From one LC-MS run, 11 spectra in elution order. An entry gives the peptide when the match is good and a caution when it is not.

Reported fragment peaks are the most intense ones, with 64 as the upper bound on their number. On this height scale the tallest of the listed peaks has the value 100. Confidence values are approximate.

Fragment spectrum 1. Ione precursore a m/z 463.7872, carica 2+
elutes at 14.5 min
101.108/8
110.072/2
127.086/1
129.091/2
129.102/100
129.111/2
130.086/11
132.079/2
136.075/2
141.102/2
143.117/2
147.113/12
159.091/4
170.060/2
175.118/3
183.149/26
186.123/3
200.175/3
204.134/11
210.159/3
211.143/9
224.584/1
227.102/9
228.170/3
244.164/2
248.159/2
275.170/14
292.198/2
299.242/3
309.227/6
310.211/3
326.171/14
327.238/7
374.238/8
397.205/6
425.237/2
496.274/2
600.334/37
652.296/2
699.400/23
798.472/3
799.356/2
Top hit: KVVPEVAGK (99%)
Modified residues: none
Precursor error: +0.2 ppm
Explained peaks: y1-H2O = 129.102, y6 = 600.334, y7 = 699.400, VPE internal = 326.171, y3 = 275.170, y1 = 147.113, y1-NH3 = 130.086, y2 = 204.134, b2-NH3 = 211.143, PE internal = 227.102, y4 = 374.238, a1 = 101.108, b3 = 327.238, b3-H2O = 309.227, PEVA internal = 397.205, b2-H2O = 210.159, y2-H2O = 186.123, y8 = 798.472, a3 = 299.242, b3-NH3 = 310.211, a2 = 200.175, b2 = 228.170, VVPE internal = 425.237

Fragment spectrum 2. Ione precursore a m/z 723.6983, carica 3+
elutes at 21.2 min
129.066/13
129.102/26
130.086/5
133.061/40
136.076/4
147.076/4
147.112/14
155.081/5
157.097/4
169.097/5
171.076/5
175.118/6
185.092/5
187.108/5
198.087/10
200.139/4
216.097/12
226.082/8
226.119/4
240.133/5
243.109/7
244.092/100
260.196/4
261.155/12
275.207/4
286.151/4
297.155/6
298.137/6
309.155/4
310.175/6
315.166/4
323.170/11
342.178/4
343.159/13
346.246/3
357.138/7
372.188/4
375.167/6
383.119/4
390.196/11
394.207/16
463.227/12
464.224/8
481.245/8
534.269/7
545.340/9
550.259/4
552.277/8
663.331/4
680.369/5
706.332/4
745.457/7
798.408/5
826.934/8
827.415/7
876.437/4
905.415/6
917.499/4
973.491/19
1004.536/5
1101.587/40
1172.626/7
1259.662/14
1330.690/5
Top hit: N(+0.98)QVSSPGPAASAPSGDSIGAAAKK (70%) or NQ(+0.98)VSSPGPAASAPSGDSIGAAAKK (25%)
Explained peaks (top candidate): b2 = 244.092, y12 = 1101.587, y1-H2O = 129.102, PGPAA internal = 394.207, y14 = 1259.662, y1 = 147.112, GA internal = 129.066, b3 = 343.159, a2 = 216.097, PGPA internal = 323.170, y6 = 545.340, y19^2+ = 826.934, b2-H2O = 226.082, y13 = 1172.626, PSGD internal = 357.138, y8 = 745.457, GPAA internal = 297.155, VS internal = 187.108, PG internal = 155.081, PAA internal = 240.133, y15 = 1330.690, PA internal = 169.097, y11 = 1004.536, y1-NH3 = 130.086, SP internal = 185.092, AK internal = 200.139, y2 = 275.207, y10 = 917.499, SP-CO internal = 157.097, a3 = 315.166, GPA internal = 226.119, y3 = 346.246

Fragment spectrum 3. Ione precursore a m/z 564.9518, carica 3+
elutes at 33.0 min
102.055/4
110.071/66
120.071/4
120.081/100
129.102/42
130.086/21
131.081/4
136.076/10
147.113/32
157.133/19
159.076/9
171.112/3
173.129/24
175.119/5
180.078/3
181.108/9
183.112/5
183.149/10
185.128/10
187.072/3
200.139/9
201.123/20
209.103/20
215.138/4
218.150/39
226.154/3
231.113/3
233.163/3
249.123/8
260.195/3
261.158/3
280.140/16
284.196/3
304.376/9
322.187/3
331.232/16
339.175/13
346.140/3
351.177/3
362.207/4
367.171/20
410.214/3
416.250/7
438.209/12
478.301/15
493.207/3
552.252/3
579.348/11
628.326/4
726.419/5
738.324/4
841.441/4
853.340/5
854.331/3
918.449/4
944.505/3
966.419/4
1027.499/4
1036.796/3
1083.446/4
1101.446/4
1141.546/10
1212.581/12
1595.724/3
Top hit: ISAAHANGEDFTFLAK isolated at M+1 (99%)
Modified residues: none
Explained peaks: imm. F = 120.081, imm. H = 110.071, y1-H2O = 129.102, y2 = 218.150, y1 = 147.113, a2 = 173.129, y1-NH3 = 130.086, SAAH internal = 367.171, b2 = 201.123, AH internal = 209.103, LA-CO internal = 157.133, AAH internal = 280.140, y3 = 331.232, y4 = 478.301, y11 = 1212.581, y5 = 579.348, y10 = 1141.546, LA internal = 185.128, AH-CO internal = 181.108, SA internal = 159.076, y2-H2O = 200.139, FT internal = 249.123, y6 = 726.419, b2-H2O = 183.112, imm. E = 102.055, y9 = 1027.499, y7 = 841.441, SA-CO internal = 131.081, TFL internal = 362.207, b10 = 966.419, FT-H2O internal = 231.113, GE internal = 187.072, FL internal = 261.158, FL-CO internal = 233.163, AAHA internal = 351.177

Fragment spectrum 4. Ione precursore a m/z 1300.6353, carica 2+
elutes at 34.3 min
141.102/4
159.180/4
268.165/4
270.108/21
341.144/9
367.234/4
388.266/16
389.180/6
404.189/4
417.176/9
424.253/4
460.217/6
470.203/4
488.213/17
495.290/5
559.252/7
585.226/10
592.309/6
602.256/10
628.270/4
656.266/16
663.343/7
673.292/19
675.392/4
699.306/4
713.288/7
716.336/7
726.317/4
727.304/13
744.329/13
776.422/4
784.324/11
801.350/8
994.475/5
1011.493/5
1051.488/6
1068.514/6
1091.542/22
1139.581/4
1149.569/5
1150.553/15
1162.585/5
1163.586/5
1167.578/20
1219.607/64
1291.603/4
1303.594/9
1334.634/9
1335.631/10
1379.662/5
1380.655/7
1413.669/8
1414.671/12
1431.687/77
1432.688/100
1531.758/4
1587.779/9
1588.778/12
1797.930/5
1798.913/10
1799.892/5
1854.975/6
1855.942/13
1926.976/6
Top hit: APGDFANAGPLGVPNGAPSM(+15.99)TSAEARK isolated at M+1 (85%)
Modified residues: oxidation on M20
Explained peaks: y14 = 1432.688, PGD internal = 270.108, b13 = 1167.578, b7 = 673.292, b5 = 488.213, b7-NH3 = 656.266, b13-NH3 = 1150.553, b8 = 744.329, y19 = 1855.942, b8-NH3 = 727.304, y16 = 1588.778, y14-H2O = 1414.671, b9-NH3 = 784.324, y13 = 1335.631, PGDFAN internal = 602.256, y18 = 1798.913, b4 = 341.144, PGDF internal = 417.176, b9 = 801.350, a8 = 716.336, b6 = 559.252, b12 = 1068.514, a5 = 460.217, y20 = 1926.976, b12-NH3 = 1051.488, b13-H2O = 1149.569, b11 = 1011.493, b11-NH3 = 994.475, PLGV internal = 367.234, prec-NH3^2+ = 1291.603, b5-H2O = 470.203, b8-H2O = 726.317, a2 = 141.102, GPL internal = 268.165, a13 = 1139.581, y15 = 1531.758

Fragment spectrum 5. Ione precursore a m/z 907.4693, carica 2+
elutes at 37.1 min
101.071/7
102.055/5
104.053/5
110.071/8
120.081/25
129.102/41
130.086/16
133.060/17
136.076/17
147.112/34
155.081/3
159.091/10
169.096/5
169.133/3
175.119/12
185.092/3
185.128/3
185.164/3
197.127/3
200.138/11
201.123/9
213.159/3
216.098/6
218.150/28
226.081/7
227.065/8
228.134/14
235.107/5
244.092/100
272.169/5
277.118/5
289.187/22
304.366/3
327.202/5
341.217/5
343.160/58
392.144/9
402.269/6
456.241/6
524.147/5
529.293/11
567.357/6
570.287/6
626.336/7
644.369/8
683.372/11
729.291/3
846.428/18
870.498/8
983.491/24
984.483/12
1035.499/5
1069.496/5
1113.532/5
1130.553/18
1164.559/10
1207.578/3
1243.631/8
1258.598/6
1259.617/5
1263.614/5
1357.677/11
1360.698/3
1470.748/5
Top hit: DQVLNLFHSDNQLAAK isolated at M+1 (99%)
Modified residues: none
Explained peaks: b2 = 244.092, b3 = 343.160, y1-H2O = 129.102, y1 = 147.112, y2 = 218.150, imm. F = 120.081, y9 = 983.491, y3 = 289.187, y10 = 1130.553, y8 = 846.428, y1-NH3 = 130.086, QV internal = 228.134, y2-H2O = 200.138, b6 = 683.372, y12 = 1357.677, y2-NH3 = 201.123, y6 = 644.369, imm. H = 110.071, b2-NH3 = 227.065, y11 = 1243.631, imm. Q = 101.071, b2-H2O = 226.081, a2 = 216.098, y4 = 402.269, b4 = 456.241, b5 = 570.287, QVL internal = 341.217, y13 = 1470.748, VLN internal = 327.202, y10-NH3 = 1113.532, VL-CO internal = 185.164, LA internal = 185.128, VL internal = 213.159

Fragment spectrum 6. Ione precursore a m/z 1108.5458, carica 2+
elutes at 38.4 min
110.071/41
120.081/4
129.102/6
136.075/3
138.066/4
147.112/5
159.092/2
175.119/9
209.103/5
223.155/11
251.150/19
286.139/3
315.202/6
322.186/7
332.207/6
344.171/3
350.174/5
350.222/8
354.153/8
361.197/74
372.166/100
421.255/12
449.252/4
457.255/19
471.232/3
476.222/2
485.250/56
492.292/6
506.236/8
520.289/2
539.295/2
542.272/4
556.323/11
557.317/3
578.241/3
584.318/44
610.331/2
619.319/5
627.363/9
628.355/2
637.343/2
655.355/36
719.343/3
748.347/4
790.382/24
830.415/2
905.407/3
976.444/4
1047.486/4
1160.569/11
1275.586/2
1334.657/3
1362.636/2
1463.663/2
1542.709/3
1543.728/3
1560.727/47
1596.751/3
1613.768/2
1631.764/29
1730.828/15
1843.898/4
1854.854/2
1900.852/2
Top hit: YAHLVAPTSDLAADAGSVDWR isolated at M+1 (99%)
Modified residues: none
Explained peaks: b3 = 372.166, y2 = 361.197, b4 = 485.250, y15 = 1560.727, b5 = 584.318, imm. H = 110.071, b6 = 655.355, y16 = 1631.764, y7 = 790.382, a4 = 457.255, HL internal = 251.150, y17 = 1730.828, AHLV internal = 421.255, y11 = 1160.569, a5 = 556.323, HL-CO internal = 223.155, a6 = 627.363, y1 = 175.119, b3-H2O = 354.153, AHL internal = 322.186, AH internal = 209.103, y9 = 976.444, y18 = 1843.898, y10 = 1047.486, y8 = 905.407, PTS internal = 286.139, y6 = 719.343, a3 = 344.171, imm. Y = 136.075, y15-H2O = 1542.709, y14 = 1463.663, y3 = 476.222, imm. W = 159.092, y13 = 1362.636, y16-H2O = 1613.768, b6-H2O = 637.343, y12 = 1275.586

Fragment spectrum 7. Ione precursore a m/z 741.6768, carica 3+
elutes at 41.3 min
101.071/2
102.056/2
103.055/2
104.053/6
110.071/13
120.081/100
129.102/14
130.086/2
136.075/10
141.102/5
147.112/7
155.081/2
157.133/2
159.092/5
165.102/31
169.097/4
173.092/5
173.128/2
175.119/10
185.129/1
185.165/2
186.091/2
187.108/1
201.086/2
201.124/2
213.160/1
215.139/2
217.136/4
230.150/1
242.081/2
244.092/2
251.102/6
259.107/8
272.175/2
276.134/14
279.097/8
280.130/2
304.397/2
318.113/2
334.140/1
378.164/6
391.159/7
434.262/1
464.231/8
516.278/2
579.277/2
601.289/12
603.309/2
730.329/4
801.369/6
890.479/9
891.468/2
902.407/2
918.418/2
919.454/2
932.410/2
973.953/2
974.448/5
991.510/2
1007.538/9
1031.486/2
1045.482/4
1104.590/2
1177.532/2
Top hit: FQDAMADRLELMAEHGMTR isolated at M+1 (99%)
Modified residues: none
Explained peaks: imm. F = 120.081, b2 = 276.134, imm. H = 110.071, y5 = 601.289, y1 = 175.119, y4 = 464.231, b2-NH3 = 259.107, b3 = 391.159, imm. M = 104.053, y7 = 801.369, y17^2+ M+1 = 974.448, AE-CO internal = 173.092, y6 = 730.329, y9 = 1045.482, imm. Q = 101.071, y17^2+ = 973.953, QD internal = 244.092, y8 = 932.410, b10 = 1177.532, imm. E = 102.056, AE internal = 201.086, DAM internal = 318.113

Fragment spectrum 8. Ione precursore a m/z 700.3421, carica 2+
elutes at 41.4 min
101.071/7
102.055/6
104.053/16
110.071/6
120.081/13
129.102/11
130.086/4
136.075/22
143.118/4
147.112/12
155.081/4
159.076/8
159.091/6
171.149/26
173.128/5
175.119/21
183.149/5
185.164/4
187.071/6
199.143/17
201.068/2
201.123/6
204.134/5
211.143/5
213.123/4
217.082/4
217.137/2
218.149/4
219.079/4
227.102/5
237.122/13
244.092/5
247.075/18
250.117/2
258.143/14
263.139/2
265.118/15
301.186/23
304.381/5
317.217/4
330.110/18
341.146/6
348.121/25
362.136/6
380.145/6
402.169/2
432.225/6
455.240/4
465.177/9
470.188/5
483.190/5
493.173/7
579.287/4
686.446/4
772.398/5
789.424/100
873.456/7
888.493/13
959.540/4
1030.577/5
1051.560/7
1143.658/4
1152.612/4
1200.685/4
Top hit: MDTYVPLFQER isolated at M+1 (99%)
Modified residues: none
Explained peaks: y6 = 789.424, b3 = 348.121, imm. Y = 136.075, y1 = 175.119, b2 = 247.075, b3-H2O = 330.110, imm. M = 104.053, TY internal = 265.118, y7 = 888.493, imm. F = 120.081, TY-CO internal = 237.122, y8 = 1051.560, imm. Q = 101.071, b4-H2O = 493.173, DTY-H2O internal = 362.136, y3 = 432.225, imm. E = 102.055, DTY internal = 380.145, y6-NH3 = 772.398, PL-CO internal = 183.149, PL internal = 211.143, y9 = 1152.612, DT internal = 217.082, a2 = 219.079, y4 = 579.287, YV internal = 263.139

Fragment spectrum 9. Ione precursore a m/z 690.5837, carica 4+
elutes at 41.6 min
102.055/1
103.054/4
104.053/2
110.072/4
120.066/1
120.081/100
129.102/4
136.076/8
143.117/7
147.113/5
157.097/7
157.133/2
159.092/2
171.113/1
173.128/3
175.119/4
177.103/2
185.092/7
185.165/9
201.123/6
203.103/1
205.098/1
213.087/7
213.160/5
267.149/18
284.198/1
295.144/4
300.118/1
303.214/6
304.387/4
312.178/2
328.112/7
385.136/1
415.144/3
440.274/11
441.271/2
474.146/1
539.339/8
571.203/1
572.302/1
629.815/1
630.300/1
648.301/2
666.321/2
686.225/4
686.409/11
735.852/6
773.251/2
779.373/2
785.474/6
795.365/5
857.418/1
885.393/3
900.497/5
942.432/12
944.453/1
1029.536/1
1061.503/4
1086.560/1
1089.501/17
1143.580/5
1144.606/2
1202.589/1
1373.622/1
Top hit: unidentified

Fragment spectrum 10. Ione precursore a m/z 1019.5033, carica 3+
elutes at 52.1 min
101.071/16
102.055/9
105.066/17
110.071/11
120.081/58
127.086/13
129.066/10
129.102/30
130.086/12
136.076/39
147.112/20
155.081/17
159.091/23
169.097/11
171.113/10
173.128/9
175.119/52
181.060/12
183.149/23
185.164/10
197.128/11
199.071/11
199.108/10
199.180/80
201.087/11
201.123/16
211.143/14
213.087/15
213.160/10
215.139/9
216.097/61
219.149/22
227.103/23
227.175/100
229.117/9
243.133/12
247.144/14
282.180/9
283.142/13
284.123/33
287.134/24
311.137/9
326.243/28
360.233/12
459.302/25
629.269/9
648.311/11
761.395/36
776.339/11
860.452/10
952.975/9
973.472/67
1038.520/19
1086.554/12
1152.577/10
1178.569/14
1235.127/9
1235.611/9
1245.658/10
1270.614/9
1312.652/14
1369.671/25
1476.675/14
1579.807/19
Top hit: LIVFYDDN(+0.98)GITIDGHTELSFTEDVGKR isolated at M+1 (75%) or LIVFYDDNGITIDGHTELSFTEDVGKR isolated at M+2 (15%)
Explained peaks (top candidate): b2 = 227.175, a2 = 199.180, imm. F = 120.081, y1 = 175.119, imm. Y = 136.076, b3 = 326.243, y4 = 459.302, y9 = 1038.520, y3 = 360.233, imm. H = 110.071, imm. E = 102.055, y17^2+ = 952.975

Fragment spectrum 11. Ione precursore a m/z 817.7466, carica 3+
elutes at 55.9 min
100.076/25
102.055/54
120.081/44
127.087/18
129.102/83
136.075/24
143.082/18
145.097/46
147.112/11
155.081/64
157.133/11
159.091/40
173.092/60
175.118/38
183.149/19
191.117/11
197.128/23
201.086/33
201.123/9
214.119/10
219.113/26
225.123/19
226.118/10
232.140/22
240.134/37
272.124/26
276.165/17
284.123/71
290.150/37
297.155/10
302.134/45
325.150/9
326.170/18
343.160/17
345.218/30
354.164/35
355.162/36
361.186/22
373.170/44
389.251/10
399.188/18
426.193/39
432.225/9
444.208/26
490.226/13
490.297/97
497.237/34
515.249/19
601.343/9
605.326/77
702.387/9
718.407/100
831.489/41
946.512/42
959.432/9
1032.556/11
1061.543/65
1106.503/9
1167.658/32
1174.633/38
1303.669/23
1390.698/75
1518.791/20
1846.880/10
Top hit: SAE(+14.02)AAAFAAEKSELDDIIDTLSR(+14.02) (25%)
Explained peaks: y6 = 718.407, y4 = 490.297, y5 = 605.326, b14 = 1390.698, b3-H2O = 284.123, b11 = 1061.543, AE-CO internal = 173.092, imm. E = 102.055, b3 = 302.134, imm. F = 120.081, b4 = 373.170, y8 = 946.512, y7 = 831.489, b5-H2O = 426.193, y10 = 1174.633, AAF internal = 290.150, b4-H2O = 355.162, b6-H2O = 497.237, AE internal = 201.086, AAE internal = 272.124, AF internal = 219.113, b5 = 444.208, y11 = 1303.669, AAAF internal = 361.186, y13 = 1518.791, b6 = 515.249, AA internal = 143.082, y2 = 276.165, AF-CO internal = 191.117, b18 = 1846.880, y3 = 389.251, AAA internal = 214.119, LS internal = 201.123

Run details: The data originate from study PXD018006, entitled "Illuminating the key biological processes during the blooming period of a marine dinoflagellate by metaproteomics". Sample species: Prorocentrum donghaiense. The digesting enzyme was trypsin. Tandem mass spectra were obtained on Q Exactive HF by means of HCD fragmentation.